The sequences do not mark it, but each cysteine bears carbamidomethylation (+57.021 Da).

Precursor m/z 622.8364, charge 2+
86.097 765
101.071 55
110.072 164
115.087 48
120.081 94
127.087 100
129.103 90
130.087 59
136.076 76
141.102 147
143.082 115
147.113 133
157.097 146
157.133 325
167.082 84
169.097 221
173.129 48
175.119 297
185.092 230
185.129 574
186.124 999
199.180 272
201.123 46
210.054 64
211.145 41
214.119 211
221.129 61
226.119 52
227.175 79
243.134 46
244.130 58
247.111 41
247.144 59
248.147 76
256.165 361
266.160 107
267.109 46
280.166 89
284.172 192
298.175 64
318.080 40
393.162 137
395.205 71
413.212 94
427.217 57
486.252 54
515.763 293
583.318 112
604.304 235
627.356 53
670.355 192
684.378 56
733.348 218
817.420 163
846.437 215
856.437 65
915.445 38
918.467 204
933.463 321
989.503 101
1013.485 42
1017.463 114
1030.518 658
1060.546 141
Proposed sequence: LAAATFSGIEHK
P(correct): 0.99
PTMs: none
Elemental formula: C56H89N15O17
Calculated monoisotopic mass: 1243.6561 Da
Precursor mass error: +1.7 ppm
Share of listed intensity explained: 39%
Backbone bonds with an ion: 9 of 11
Taxon: Caenorhabditis elegans
Residues the ladder does not order: L1-A2, G8-I9
What each peak is:
147.113  y1
284.172  y2
413.212  y3
583.318  y5
670.355  y6
817.420  y7
918.467  y8
989.503  y9
1060.546  y10
185.129  b2
256.165  b3
129.103  y1-H2O
130.087  y1-NH3
266.160  y2-H2O
395.205  y3-H2O
486.252  y9-H2O++
157.133  a2
226.119  int AAT-H2O
244.130  int AAT
86.097  imm(L/I)
110.072  imm(H)
120.081  imm(F)
Looks chimeric with: NVPSLESQVDR (2+, m/z 622.32): y1 175.119, b2 214.119, y5 604.304, y6 733.348, y7 846.437, y8 933.463, y9 1030.518

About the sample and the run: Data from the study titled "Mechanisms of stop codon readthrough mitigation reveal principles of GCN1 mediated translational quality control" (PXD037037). The study covers Caenorhabditis elegans and Homo sapiens. Protein digestion was performed with trypsin. These are HCD spectra acquired on Q Exactive HF.